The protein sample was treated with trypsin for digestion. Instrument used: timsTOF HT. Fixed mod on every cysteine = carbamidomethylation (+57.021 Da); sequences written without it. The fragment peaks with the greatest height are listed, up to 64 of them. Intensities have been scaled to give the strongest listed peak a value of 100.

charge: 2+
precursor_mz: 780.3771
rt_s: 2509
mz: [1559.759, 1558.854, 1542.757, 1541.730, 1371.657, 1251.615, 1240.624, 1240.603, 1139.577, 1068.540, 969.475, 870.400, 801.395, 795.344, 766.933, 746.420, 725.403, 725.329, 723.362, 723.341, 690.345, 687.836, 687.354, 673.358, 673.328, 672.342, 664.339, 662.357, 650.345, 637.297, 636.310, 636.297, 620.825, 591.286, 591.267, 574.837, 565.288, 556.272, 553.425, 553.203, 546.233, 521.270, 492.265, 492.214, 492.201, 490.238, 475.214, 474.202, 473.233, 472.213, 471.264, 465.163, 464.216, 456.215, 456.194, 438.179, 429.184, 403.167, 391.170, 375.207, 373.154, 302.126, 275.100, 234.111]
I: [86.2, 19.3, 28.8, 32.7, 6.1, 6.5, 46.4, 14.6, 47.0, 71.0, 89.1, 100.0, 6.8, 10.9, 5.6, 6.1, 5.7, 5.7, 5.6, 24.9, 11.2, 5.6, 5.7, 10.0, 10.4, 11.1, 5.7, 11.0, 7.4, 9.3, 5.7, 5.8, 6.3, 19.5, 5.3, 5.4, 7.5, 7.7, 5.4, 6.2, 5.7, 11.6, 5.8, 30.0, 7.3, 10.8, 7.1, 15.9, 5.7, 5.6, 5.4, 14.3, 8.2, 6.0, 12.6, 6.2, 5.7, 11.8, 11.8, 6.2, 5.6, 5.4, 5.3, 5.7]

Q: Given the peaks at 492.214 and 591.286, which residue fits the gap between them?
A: Between the peaks lies a gap of 99.072, matching valine (V), for which the residue mass is 99.068.

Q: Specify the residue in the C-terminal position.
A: Lysine, i.e. K.

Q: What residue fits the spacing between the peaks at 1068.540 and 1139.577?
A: Observed difference: 71.037. Matching residue: alanine (A). Residue mass: 71.037.

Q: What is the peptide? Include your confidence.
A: TSMTAVVFSDDMKK (99%)

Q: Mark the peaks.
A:
| m/z | ion |
|---|---|
| 870.40 | y7 |
| 969.48 | y8 |
| 1068.54 | y9 |
| 1139.58 | y10 |
| 1240.62 | y11 |
| 492.21 | b5 |
| 723.34 | y6 |
| 591.29 | b6 |
| 474.20 | b5-H2O |
| 465.16 | FSDD internal |
| 403.17 | b4-H2O |
| 521.27 | y4 |
| 690.35 | b7 |
| 672.34 | b7-H2O |
| 662.36 | a7 |
| 464.22 | a5 |
| 620.83 | y11++ |
| 1371.66 | y12 |
| 636.30 | y5 |

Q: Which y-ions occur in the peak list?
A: y4, y5, y6, y7, y8, y9, y10, y11 and y12.